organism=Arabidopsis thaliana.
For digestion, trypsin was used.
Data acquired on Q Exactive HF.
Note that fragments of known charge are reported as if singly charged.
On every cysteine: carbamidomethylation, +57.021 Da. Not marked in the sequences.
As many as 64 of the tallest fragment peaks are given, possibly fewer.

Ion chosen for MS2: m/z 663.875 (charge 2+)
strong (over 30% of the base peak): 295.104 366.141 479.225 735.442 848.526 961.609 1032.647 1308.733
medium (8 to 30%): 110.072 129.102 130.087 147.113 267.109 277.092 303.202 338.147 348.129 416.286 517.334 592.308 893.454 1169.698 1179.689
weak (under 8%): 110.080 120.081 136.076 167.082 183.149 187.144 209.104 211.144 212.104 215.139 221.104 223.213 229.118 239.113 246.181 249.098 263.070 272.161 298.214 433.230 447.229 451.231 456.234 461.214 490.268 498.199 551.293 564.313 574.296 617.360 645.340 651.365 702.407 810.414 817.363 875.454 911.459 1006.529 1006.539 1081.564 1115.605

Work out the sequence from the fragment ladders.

Precursor m/z = 663.875, charge = 2+, neutral mass = 1325.735 Da.

Start at 19.018 (water plus a proton) and follow the y series from the C-terminus:
y1 147.113: +128.095 = K
y2 246.181: +99.068 = V
y3 303.202: +57.021 = G
y4 416.286: +113.084 = L/I
y5 517.334: +101.048 = T
y7 735.442: +218.108 = perhaps A + F (order unknown)
y8 848.526: +113.084 = L/I
y9 961.609: +113.083 = L/I
y10 1032.647: +71.038 = A
y11 1169.698: +137.051 = H
From the last y ion to the whole peptide (MH+): 157.04 = E with the terminal +27.99

b-ion series, N-terminus onward, starting at 1.007 (a proton):
b2 295.104: +294.097 = perhaps F + M(+15.99), or M + Y (order unknown)
b3 366.141: +71.037 = A
b4 479.225: +113.084 = L/I
b5 592.308: +113.083 = L/I
b7 810.414: +218.106 = perhaps A + F (order unknown)
b8 911.459: +101.045 = T
b10 1081.564: +170.105 = perhaps A + V, or G + L/I (order unknown)
Going from the last b ion to the whole peptide (MH+ minus water): 227.17 = perhaps K + V (order unknown)

From these steps alone: (fo)-EHALL[218.106 Da]TLGVK. L = Leu or Ile.

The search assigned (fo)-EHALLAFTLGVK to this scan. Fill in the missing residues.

Gap 218.106 -> AF (218.106)
Its calculated mass is 1325.734 Da, and the precursor gives 1325.735.

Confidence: probable, 85%
Annotated peaks:
| m/z | ion |
|---|---|
| 110.07 | immonium H |
| 120.08 | immonium F |
| 129.10 | y1-H2O |
| 130.09 | y1-NH3 |
| 147.11 | y1 |
| 187.14 | int(TL-CO) |
| 209.10 | int(HA) |
| 215.14 | int(TL) |
| 246.18 | y2 |
| 267.11 | a2 |
| 272.16 | int(TLG) |
| 277.09 | b2-H2O |
| 295.10 | b2 |
| 298.21 | int(ALL) |
| 303.20 | y3 |
| 338.15 | a3 |
| 348.13 | b3-H2O |
| 366.14 | b3 |
| 416.29 | y4 |
| 447.23 | b8-H2O(2+) |
| 451.23 | a4 |
| 456.23 | b8(2+) |
| 461.21 | b4-H2O |
| 479.23 | b4 |
| 517.33 | y5 |
| 564.31 | a5 |
| 574.30 | b5-H2O |
| 592.31 | b5 |
| 645.34 | b6-H2O |
| 735.44 | y7 |
| 810.41 | b7 |
| 848.53 | y8 |
| 893.45 | b8-H2O |
| 911.46 | b8 |
| 961.61 | y9 |
| 1006.54 | b9-H2O |
| 1032.65 | y10 |
| 1081.56 | b10 |
| 1169.70 | y11 |